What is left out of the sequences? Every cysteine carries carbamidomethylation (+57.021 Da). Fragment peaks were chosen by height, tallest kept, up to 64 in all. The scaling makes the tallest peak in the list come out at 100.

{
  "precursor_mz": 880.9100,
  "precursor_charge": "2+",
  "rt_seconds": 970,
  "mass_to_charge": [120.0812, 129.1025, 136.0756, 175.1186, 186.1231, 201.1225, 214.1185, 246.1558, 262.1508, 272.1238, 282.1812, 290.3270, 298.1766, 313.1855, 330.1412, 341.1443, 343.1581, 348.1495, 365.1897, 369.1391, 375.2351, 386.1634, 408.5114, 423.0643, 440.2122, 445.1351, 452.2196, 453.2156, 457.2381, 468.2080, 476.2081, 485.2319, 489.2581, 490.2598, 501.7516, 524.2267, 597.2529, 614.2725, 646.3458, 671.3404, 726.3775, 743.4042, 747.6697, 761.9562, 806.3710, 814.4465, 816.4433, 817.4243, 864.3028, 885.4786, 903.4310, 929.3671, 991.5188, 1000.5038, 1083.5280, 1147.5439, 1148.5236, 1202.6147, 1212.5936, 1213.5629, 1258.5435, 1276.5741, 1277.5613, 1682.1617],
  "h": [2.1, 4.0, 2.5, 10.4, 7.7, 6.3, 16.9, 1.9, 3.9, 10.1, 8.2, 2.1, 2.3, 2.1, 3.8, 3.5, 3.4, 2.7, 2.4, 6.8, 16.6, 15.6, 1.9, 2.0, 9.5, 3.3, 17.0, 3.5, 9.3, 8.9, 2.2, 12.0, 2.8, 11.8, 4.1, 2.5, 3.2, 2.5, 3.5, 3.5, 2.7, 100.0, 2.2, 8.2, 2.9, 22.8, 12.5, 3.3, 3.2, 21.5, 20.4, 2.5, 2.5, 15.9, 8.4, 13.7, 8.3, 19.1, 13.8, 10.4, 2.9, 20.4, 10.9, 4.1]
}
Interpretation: GDVNVEM[Oxidation]DAAPGVDLSR 0.99
Calculated mass: 1759.8047 Da
Precursor error: +0.4 ppm
Matched intensity: 61%
Bond coverage: 13 of 16
Measured neutral mass: 1759.805 Da
Residues whose order the peaks leave open: G1-V3, G12-V13
Annotation:
- 743.4042: y7+
- 814.4465: y8+
- 885.4786: y9+
- 1276.5741: y12+
- 214.1185: int. VN
- 375.2351: y3+
- 1000.5038: y10+
- 386.1634: b4+
- 1147.5439: y11+
- 485.2319: b5+
- 490.2598: y4+
- 175.1186: y1+
- 272.1238: b3+
- 457.2381: a5+
- 468.2080: b5-NH3+
- 186.1231: int. VN-CO
- 369.1391: b4-NH3+
- 201.1225: int. LS
- 262.1508: y2+
- 646.3458: y6+
- 343.1581: int. NVE
- 597.2529: b6-NH3+
- 726.3775: y7-NH3+
- 929.3671: b9-H2O+
- 614.2725: b6+
- 313.1855: int. VNV

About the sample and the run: Source organism: Homo sapiens. Method used for fragmentation: HCD.